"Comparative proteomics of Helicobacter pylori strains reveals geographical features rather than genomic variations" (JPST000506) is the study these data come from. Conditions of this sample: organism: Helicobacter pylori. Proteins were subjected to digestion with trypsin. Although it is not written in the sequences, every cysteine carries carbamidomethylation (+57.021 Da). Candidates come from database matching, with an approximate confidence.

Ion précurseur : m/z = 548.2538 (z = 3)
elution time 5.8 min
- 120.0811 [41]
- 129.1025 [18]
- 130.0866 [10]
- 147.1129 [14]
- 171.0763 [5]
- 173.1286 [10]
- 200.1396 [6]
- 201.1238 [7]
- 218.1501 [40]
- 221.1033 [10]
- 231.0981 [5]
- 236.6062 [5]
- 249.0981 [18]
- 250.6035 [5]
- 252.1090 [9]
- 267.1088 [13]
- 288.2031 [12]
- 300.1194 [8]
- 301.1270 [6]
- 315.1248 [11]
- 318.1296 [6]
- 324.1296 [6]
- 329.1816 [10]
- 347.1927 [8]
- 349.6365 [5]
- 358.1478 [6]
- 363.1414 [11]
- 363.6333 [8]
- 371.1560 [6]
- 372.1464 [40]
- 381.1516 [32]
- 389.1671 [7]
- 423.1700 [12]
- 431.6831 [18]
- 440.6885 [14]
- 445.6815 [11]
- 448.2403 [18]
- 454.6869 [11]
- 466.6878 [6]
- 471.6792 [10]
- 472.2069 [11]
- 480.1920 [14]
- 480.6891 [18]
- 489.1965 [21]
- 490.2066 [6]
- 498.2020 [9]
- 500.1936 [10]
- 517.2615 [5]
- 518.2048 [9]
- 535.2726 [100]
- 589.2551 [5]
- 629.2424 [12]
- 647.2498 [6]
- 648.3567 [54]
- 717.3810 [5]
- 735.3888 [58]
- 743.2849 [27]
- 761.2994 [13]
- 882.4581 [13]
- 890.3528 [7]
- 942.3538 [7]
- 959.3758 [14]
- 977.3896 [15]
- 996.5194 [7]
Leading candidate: EHNHENFSISTEAK
Confidence: almost certain, 99%
Modified residues: none
Chemical formula: C69H103N21O26
Theoretical neutral mass: 1641.7383 Da
Precursor mass error: +0.8 ppm
Matched intensity: 76%
Bond coverage: 11 of 13
Observed mass: 1641.740 Da
Peak annotations:
147.1129 → y1+
218.1501 → y2+
347.1927 → y3+
448.2403 → y4+
535.2726 → y5+
648.3567 → y6+
735.3888 → y7+
882.4581 → y8+
267.1088 → b2+
381.1516 → b3+
647.2498 → b5+
324.1296 → b5++
761.2994 → b6+
454.6869 → b7++
498.2020 → b8++
129.1025 → y1-H2O+
130.0866 → y1-NH3+
200.1396 → y2-H2O+
201.1238 → y2-NH3+
329.1816 → y3-H2O+
517.2615 → y5-H2O+
717.3810 → y7-H2O+
249.0981 → b2-H2O+
363.1414 → b3-H2O+
250.6035 → b4-H2O++
629.2424 → b5-H2O+
315.1248 → b5-H2O++
743.2849 → b6-H2O+
372.1464 → b6-H2O++
890.3528 → b7-H2O+
445.6815 → b7-H2O++
977.3896 → b8-H2O+
489.1965 → b8-H2O++
589.2551 → b10-H2O++
231.0981 → int TE
252.1090 → int HN
300.1194 → int STE-H2O
318.1296 → int STE
389.1671 → int HNH
120.0811 → immonium F